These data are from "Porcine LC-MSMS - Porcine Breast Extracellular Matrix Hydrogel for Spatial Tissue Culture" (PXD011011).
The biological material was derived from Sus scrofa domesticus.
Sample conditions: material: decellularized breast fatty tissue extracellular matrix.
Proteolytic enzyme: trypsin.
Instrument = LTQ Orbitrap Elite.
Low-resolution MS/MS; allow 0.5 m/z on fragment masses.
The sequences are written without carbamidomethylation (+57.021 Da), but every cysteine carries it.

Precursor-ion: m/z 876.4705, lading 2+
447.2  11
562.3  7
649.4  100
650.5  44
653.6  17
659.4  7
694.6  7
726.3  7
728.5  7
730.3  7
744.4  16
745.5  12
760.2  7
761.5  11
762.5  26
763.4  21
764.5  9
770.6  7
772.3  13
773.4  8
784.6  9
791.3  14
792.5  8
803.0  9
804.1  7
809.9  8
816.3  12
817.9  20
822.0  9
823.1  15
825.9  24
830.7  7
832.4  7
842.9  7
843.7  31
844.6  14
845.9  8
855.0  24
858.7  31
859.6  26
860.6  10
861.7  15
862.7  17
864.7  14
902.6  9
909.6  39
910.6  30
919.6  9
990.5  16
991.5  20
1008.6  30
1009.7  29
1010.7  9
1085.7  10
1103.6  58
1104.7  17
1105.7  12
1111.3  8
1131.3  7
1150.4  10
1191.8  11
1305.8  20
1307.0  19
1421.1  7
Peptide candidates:
  IAFDPSLVFIPTEFR (0.99)
Formula: C85H126N18O22
Calculated mass: 1750.9294 Da
Mass error: -1.7 ppm
Share of listed intensity explained: 46%
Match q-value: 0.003
Neutral mass: 1750.926 Da
Explained peaks: 649.4 = y5 | 762.5 = y6 +I | 909.6 = y7 +F | 1008.6 = y8 +V | 1305.8 = y11 +PSL | 653.6 = y11++ | 784.6 = y13++ +FD | 447.2 = b4 | 744.4 = b7 +PSL | 843.7 = b8 +V | 990.5 = b9 +F | 1103.6 = b10 +I | 726.3 = b7-H2O | 1085.7 = b10-H2O | 650.5 = y5 iso1 | 844.6 = b8 iso1 | 1104.7 = b10 iso1 | 1307.0 = y11 iso1